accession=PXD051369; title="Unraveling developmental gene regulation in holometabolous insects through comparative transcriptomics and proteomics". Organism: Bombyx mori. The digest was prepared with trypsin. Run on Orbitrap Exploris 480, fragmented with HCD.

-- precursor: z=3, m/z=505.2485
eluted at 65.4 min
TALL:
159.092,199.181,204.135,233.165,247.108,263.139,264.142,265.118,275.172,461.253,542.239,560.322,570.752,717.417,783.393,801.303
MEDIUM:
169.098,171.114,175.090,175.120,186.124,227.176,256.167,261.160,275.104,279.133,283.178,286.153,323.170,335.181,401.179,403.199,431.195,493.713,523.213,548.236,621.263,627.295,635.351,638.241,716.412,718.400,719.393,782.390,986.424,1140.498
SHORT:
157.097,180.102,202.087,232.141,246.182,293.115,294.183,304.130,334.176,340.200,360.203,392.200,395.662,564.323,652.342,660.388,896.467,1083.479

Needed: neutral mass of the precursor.
Evaluating 3 × (m/z − 1.00728) gives 1512.724 Da.

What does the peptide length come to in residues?
12 residues long.

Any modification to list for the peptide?
Yes, the peptide bears carbamidomethylation on K6 and carbamidomethylation on C9.

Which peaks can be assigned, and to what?
y1: 175.120
y2: 232.141
a2: 233.165
b2: 261.160
int GPK[+57.0215]: 340.200
y7 2+: 493.713
y4: 523.213
y8 2+: 542.239
y9 2+: 570.752
y10 2+: 627.295
y5: 638.241
y6: 801.303
y7: 986.424
y8: 1083.479
y9: 1140.498

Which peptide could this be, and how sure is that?
IFLGPK[+57.0215]YDC[+57.0215]MGR, probability 90%

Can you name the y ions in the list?
y1, y2, y4, y5, y6, y7, y8, y9 and y10.

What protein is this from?
Sex-specific storage-protein 1 (SP1, P09179), residues 531 to 542; number of other genes with the same peptide: 1.

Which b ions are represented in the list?
b2.

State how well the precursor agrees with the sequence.
Calculated m/z 505.2479 implies an error of +1.3 ppm.